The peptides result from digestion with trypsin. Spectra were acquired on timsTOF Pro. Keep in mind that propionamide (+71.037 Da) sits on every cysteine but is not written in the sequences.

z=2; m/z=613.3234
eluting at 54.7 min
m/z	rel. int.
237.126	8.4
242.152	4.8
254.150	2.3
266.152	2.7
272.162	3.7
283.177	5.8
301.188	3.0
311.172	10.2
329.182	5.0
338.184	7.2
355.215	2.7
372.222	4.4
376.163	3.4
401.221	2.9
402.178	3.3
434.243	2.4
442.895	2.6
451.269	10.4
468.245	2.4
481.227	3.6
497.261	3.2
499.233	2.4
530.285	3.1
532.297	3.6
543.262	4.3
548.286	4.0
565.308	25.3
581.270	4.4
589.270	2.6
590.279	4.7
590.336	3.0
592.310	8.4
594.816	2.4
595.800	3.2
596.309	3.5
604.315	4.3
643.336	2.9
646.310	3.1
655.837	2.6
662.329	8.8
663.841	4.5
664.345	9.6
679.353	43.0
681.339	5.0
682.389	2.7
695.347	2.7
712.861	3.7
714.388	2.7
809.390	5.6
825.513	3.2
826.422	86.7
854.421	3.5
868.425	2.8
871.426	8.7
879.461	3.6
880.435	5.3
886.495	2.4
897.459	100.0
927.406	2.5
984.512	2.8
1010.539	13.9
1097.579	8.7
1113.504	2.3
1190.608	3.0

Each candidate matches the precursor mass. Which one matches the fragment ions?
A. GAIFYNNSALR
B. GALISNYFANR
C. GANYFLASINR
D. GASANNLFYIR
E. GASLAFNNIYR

E, which is GASLAFNNIYR.

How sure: 99%
Peaks accounted for:
  897.459 y7
  826.422 y6
  679.353 y5
  565.308 y4
  1010.539 y8
  451.269 y3
  311.172 b4-H2O
  662.329 y5-NH3
  1097.579 y9
  871.426 b9-NH3
  338.184 y2
  809.390 y6-NH3
  880.435 y7-NH3
  329.182 b4
  604.315 prec-H2O 2+
  548.286 y4-NH3
  272.162 internal ASL
  376.163 internal FNN
  497.261 y8-NH3 2+
  301.188 a4
  434.243 y3-NH3
  254.150 internal ASL-H2O